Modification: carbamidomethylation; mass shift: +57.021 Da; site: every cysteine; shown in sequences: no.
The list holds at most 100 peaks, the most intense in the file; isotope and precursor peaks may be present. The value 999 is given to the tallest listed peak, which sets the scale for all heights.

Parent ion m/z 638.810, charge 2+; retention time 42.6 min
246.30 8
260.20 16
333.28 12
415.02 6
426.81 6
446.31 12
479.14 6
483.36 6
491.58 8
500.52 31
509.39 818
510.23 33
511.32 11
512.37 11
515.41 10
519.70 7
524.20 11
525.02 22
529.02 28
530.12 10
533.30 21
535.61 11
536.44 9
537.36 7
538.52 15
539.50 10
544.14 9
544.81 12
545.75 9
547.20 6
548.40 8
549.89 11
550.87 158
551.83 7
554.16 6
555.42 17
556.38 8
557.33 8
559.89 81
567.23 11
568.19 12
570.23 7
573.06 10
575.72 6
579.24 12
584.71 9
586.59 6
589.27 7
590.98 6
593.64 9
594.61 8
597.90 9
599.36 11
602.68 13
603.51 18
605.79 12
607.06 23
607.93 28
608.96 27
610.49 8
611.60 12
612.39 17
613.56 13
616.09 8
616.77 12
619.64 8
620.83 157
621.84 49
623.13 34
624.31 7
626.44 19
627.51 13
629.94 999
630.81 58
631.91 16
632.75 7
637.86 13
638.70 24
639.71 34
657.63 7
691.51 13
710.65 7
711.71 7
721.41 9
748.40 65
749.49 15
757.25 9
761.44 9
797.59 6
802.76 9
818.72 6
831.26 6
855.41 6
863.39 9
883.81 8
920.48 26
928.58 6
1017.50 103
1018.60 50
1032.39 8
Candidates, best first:
* TGTPGDGGTSLSAR - firm, 99%
Modifications: none; Formula: C50H85N17O22; Explained intensity: 65%; Order taken from the database: T1-G2, G5-D6, G7-T9, S10-R14
Peak annotations: 509.39 y11 2+, 533.30 y5, 550.87 y12-H2O 2+, 559.89 y12 2+, 629.94 precursor-H2O 2+, 748.40 y8, 749.49 y8 iso1, 920.48 y10, 1017.50 y11, 1018.60 y11 iso1

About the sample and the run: The peptides come from proteins digested with trypsin. Fragmentation by CID; spectra measured on LTQ Orbitrap Velos. Fragment tolerance: 0.5 m/z.